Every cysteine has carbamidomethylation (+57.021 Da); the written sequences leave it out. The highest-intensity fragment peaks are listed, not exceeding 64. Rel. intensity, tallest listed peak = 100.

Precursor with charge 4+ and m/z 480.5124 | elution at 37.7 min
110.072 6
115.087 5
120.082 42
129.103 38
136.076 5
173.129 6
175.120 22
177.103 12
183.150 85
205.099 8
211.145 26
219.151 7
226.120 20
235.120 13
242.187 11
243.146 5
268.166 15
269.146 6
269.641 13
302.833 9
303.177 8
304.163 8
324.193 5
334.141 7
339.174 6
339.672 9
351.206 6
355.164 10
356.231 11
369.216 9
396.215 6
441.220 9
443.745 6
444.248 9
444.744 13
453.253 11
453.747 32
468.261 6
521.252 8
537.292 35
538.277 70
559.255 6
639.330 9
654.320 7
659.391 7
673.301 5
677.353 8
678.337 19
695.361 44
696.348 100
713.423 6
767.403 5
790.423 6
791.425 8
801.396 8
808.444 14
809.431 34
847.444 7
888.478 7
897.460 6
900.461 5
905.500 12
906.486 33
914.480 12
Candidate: LKNPQEGFVPLGTPHQ(deam)R, firm
Elemental formula: C86H135N25O25 | Theoretical neutral mass: 1918.0061 Da | Precursor mass error: +7.5 ppm | Intensity explained: 73% | Bond coverage: 12 of 16 | From protein: Stabilizer of axonemal microtubules 5 (SAXO5, Q8NA69) | Protein's organism: Homo sapiens
Peak identities:
110.072 6 H immonium
115.087 5 ?
120.082 42 F immonium
129.103 38 ?
136.076 5 ?
173.129 6 ?
175.120 22 y1
177.103 12 int(GF-CO)
183.150 85 int(PL-CO)
205.099 8 int(GF)
211.145 26 int(PL)
219.151 7 ?
226.120 20 int(PQ)
235.120 13 int(PH)
242.187 11 b2
243.146 5 int(KN)
268.166 15 int(PLG)
269.146 6 ?
269.641 13 y4++
302.833 9 y8+++
303.177 8 ?
304.163 8 y2
324.193 5 ?
334.141 7 int(EGF)
339.174 6 ?
339.672 9 y6-H2O++
351.206 6 ?
355.164 10 int(PQE)
356.231 11 b3
369.216 9 int(PLGT)
396.215 6 y7-H2O++
441.220 9 y3
443.745 6 ?
444.248 9 ?
444.744 13 y8-H2O++
453.253 11 ?
453.747 32 y8++
468.261 6 int(KNPQ)
521.252 8 y4-NH3
537.292 35 ?
538.277 70 y4
559.255 6 int(PQEGF)
639.330 9 y5
654.320 7 ?
659.391 7 ?
673.301 5 ?
677.353 8 ?
678.337 19 y6-H2O
695.361 44 ?
696.348 100 y6
713.423 6 ?
767.403 5 b7
790.423 6 ?
791.425 8 y7-H2O
801.396 8 ?
808.444 14 b15++
809.431 34 y7
847.444 7 ?
888.478 7 y8-H2O
897.460 6 b8-NH3
900.461 5 ?
905.500 12 ?
906.486 33 y8
914.480 12 b8

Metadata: Origin (species): Homo sapiens. For digestion, trypsin was used. Dissociation method: HCD.